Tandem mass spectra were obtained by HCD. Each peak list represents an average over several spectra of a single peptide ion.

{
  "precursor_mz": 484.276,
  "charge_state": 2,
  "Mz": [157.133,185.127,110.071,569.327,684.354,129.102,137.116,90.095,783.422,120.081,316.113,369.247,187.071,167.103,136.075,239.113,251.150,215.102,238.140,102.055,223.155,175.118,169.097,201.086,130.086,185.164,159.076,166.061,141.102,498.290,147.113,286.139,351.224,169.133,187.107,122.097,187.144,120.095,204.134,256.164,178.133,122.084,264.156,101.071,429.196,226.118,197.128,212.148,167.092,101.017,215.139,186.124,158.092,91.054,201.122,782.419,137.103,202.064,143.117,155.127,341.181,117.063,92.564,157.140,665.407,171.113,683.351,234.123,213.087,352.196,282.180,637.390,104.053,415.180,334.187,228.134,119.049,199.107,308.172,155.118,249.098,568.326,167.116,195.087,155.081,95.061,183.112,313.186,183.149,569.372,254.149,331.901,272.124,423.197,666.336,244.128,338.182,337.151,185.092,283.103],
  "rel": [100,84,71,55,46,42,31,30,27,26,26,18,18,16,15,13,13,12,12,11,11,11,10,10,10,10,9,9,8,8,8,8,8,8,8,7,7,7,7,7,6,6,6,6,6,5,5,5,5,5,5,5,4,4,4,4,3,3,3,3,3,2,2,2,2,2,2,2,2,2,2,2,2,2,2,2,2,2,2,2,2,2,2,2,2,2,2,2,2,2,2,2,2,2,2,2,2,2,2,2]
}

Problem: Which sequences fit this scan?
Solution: ALVDAELAR[Label:13C(6)15N(4)] - 99%

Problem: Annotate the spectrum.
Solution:
immonium E	102.06
a2	157.13
b2-H2O	167.12
b2	185.13
y2	256.16
int. VDA	286.14
int. DAE	316.11
y3	369.25
int. VDAE	415.18
int. DAEL	429.20
y4	498.29
y5	569.33
y6	684.35
b8	783.42

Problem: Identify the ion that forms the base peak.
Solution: The peak at m/z 157.133 is a2: the first 2 residues (AL), charge 1+, minus CO.

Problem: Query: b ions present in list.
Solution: b2 and b8.

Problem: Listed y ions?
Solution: y2, y3, y4, y5 and y6.